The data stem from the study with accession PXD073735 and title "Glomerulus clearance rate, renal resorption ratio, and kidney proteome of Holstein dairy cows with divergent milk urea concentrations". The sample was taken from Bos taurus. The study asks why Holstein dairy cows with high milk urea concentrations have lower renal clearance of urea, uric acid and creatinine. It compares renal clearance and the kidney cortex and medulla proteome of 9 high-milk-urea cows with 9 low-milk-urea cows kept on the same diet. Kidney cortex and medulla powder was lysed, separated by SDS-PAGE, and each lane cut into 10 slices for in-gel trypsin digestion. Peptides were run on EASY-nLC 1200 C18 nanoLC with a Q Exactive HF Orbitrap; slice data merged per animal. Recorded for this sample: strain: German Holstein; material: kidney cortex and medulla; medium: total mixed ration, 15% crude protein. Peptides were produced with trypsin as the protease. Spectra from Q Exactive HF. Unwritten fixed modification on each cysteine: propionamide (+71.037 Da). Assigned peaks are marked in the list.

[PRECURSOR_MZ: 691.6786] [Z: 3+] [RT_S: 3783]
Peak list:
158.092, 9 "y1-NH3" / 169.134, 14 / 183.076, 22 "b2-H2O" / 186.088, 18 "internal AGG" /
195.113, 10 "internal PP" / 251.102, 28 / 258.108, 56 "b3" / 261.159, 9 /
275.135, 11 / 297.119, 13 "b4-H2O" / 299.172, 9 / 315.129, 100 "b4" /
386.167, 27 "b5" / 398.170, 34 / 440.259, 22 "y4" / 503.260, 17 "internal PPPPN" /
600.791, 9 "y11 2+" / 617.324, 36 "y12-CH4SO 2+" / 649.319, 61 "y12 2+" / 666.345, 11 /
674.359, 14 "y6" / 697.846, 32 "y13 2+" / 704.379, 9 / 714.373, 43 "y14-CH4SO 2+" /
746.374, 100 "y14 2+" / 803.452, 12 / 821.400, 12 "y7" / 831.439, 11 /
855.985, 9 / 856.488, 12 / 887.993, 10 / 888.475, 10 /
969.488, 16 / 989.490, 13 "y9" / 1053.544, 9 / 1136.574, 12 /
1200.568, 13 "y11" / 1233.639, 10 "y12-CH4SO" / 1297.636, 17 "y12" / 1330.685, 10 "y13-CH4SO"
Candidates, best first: {"[Acetyl]-SAGGAPVPPPPNPAM[Oxidation]SFPAPR": 0.99}
Molecular formula: C93H141N25O27S
Monoisotopic mass: 2072.0149 Da
Precursor mass error: -0.5 ppm
Backbone bonds with an ion: 11 of 20
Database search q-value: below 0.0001
Order not fixed by the main ion series: S1-G3, P6-V7, P11-N12, P13-A14, S16-F17, P18-R21